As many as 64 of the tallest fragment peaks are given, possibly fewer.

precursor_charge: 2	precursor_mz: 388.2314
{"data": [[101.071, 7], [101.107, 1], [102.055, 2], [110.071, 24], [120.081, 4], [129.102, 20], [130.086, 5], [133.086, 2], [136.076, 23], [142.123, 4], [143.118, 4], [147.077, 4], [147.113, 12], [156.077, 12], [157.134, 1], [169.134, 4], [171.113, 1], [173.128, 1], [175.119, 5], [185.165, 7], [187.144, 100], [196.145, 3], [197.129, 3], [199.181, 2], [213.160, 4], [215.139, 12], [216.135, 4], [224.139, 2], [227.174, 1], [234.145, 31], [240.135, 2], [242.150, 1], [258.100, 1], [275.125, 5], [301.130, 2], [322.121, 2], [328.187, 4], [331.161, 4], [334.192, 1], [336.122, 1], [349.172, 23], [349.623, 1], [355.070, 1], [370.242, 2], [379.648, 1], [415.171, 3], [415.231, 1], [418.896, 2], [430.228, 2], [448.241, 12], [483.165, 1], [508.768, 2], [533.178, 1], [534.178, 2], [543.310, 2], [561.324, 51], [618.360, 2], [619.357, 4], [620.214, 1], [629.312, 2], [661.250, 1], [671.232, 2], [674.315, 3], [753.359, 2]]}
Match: TILVDSK
How sure: confident
Modified residues: none
Share of listed intensity explained: 66%
Bonds covered: 5 of 6
Species: Saccharomyces cerevisiae
Precursor neutral mass: 774.448 Da
Fragment matches: imm(K) at 101.107, y1-H2O at 129.102, y1-NH3 at 130.086, y1 at 147.113, internal LV-CO at 185.165, a2 at 187.144, b2-H2O at 197.129, internal IL-CO at 199.181, internal LV at 213.160, b2 at 215.139, y2-H2O at 216.135, internal IL at 227.174, y2 at 234.145, internal LVD at 328.187, y3-H2O at 331.161, y3 at 349.172, y4-H2O at 430.228, y4 at 448.241, y5-H2O at 543.310, y5 at 561.324

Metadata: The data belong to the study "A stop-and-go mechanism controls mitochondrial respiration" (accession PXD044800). Species of origin: Saccharomyces cerevisiae. The proteins were cleaved with trypsin. Tandem mass spectra were obtained on Orbitrap Exploris 480.